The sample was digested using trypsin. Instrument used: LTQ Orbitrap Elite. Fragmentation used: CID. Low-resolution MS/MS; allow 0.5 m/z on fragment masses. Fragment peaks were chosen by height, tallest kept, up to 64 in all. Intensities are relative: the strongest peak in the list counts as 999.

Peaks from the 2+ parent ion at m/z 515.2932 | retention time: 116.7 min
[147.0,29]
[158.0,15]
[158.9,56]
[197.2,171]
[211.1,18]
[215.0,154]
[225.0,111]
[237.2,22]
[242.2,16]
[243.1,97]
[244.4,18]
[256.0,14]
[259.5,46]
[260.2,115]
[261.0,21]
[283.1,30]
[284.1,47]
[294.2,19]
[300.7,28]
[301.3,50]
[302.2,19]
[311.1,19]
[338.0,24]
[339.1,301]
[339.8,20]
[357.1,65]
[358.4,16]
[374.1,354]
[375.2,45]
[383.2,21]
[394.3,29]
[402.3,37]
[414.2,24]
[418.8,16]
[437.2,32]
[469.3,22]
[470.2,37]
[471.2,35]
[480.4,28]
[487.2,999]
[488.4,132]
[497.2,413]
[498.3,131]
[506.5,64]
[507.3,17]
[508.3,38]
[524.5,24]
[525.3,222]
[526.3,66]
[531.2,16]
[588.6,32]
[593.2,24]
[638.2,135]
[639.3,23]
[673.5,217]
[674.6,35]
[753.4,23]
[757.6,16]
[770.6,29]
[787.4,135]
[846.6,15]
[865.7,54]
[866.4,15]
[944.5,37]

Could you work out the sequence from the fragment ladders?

The precursor sits at m/z 515.2932 with charge 2+, so the neutral mass is 1028.572 Da.

y series (read from the C-terminus; start 19.018, water plus a proton):
y1 147.0: +128.0 = K/Q
y2 260.2: +113.2 = L/I
y3 374.1: +113.9 = N
y4 487.2: +113.1 = L/I
y5 673.5: +186.3 = W
y6 787.4: +113.9 = N
From the last y ion to the intact peptide (MH+): 242.2 = a gap, perhaps E + L/I, or K/Q + N

These steps get as far as [242.2 Da]NWLNL(K/Q), leaving the gaps open. Leu and Ile weigh the same, so both are written L.

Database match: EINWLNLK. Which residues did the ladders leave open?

242.2: EI, 242.127 by calculation
Calculated mass 1028.565 Da; observed 1028.572 Da.

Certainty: high
Identified fragments: 147.0 y1+; 260.2 y2+; 374.1 y3+; 487.2 y4+; 673.5 y5+; 787.4 y6+; 394.3 y6++; 243.1 b2+; 470.2 y4-NH3+; 225.0 b2-H2O+; 339.1 b3-H2O+; 525.3 b4-H2O+; 638.2 b5-H2O+; 753.4 b6-NH3+; 215.0 a2+; 375.2 y3+ isotope; 488.4 y4+ isotope; 674.6 y5+ isotope